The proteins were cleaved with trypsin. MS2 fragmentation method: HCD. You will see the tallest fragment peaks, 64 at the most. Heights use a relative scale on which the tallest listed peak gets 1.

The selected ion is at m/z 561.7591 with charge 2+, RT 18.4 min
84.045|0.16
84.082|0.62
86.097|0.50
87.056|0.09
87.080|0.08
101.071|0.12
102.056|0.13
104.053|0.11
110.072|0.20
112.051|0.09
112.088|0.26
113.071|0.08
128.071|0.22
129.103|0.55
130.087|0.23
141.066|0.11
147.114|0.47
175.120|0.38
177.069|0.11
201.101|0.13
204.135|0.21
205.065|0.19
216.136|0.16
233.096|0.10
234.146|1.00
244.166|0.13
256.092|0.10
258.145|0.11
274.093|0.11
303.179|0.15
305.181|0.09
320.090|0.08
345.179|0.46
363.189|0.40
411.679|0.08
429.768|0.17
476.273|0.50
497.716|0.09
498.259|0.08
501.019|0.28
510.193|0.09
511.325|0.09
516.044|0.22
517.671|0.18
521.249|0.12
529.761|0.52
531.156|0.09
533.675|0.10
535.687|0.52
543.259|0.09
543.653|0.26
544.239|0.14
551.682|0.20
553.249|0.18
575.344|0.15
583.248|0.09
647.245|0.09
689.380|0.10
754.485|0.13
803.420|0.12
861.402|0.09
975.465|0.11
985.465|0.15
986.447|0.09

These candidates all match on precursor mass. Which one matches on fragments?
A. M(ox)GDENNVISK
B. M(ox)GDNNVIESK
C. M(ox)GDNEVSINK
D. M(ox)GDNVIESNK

Answer: B, M(ox)GDNNVIESK. The b and y ion matches total 6 for A, 11 for B, 6 for C and 6 for D.

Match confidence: secure
Explained peaks: y(2) = 234.146, immonium K-NH3 = 84.082, y(1)-H2O = 129.103, parent-CH4SO²⁺ = 529.761, y(4) = 476.273, immonium L/I = 86.097, y(1) = 147.114, y(3)-H2O = 345.179, y(3) = 363.189, y(1)-NH3 = 130.087, b(2) = 205.065, parent-NH3²⁺ = 553.249, immonium E-H2O = 84.045, y(2)-H2O = 216.136, y(5) = 575.344, immonium E = 102.056, y(7) = 803.420, b(2)-CH4SO = 141.066, immonium M = 104.053, y(9) = 975.465, a(2) = 177.069, b(3)-CH4SO = 256.092, y(6) = 689.380, immonium N = 87.056, b(6) = 647.245, b(6)-CH4SO = 583.248, b(5)-NH3 = 531.156, b(3) = 320.090